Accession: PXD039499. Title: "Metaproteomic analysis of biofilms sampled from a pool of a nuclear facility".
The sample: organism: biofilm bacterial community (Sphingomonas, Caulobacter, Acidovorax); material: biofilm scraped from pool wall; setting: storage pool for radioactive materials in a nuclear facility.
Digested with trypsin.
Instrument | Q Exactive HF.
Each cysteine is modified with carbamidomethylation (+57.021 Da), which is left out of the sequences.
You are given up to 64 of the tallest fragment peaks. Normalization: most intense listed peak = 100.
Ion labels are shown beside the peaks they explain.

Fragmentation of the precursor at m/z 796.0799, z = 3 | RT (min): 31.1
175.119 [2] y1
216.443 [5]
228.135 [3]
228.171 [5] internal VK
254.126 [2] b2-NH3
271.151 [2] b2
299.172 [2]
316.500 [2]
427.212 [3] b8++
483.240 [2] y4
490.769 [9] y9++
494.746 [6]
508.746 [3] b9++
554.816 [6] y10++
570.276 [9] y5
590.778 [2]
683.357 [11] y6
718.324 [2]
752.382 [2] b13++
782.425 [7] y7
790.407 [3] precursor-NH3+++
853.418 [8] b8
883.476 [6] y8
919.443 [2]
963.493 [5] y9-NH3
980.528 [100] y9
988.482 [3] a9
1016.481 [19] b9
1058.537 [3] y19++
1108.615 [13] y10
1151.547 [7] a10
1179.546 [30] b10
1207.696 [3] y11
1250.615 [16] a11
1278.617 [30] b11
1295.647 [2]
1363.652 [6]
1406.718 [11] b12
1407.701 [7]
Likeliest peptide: NRPEGLEGYYVKPTVLSGHNR 99%
Modifications: none
Formula: C105H164N32O32
Mass error: -0.4 ppm
Cleavages seen: 12 of 20
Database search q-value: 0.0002
Order not fixed by the main ion series: N1-R2, P3-G8, G18-N20